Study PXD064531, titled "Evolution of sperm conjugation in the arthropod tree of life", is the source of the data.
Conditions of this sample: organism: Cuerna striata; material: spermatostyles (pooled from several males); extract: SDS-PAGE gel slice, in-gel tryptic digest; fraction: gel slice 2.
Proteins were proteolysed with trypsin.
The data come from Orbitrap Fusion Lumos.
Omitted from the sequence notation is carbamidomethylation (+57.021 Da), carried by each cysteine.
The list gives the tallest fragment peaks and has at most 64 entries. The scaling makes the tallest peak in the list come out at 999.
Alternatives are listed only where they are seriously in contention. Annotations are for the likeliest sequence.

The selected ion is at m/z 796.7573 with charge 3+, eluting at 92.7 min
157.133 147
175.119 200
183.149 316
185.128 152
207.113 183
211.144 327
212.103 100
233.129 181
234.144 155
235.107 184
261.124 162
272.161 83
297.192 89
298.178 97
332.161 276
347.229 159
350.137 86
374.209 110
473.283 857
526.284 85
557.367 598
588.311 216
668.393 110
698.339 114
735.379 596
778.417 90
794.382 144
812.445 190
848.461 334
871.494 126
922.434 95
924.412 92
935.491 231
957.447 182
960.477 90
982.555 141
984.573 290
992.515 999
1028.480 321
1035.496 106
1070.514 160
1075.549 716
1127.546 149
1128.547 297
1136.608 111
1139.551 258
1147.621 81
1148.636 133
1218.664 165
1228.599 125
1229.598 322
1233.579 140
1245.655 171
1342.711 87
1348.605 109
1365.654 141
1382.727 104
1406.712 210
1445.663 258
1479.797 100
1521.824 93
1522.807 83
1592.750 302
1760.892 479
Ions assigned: y9 at 992.515 | y4 at 473.283 | y10-CH4SO at 1075.549 | y6 at 735.379 | y7 at 848.461 | y10 at 1139.551 | y8 at 935.491 | y5 at 588.311 | y13 at 1406.712 | y1 at 175.119 | b8 at 812.445 | y12-CH4SO at 1245.655 | b10 at 982.555 | internal GPG at 212.103 | internal PLS at 298.178 | y13-CH4SO at 1342.711 | internal PLSVE at 526.284
Ranked matches:
1. TGKPLSVELGPGIM[+15.9949]GSIFDGIQR | good, 90%
Calculated monoisotopic mass: 2387.2519 Da
Precursor mass error: -0.8 ppm
Explained intensity: 40%
Cleavages seen: 10 of 22
Source protein: H(+)-transporting two-sector ATPase (g.32260, A0A1B6FJR4)
Protein positions: 79-101
Residues the ladder does not order: T1-E8, L9-G10, P11-I13, G20-Q22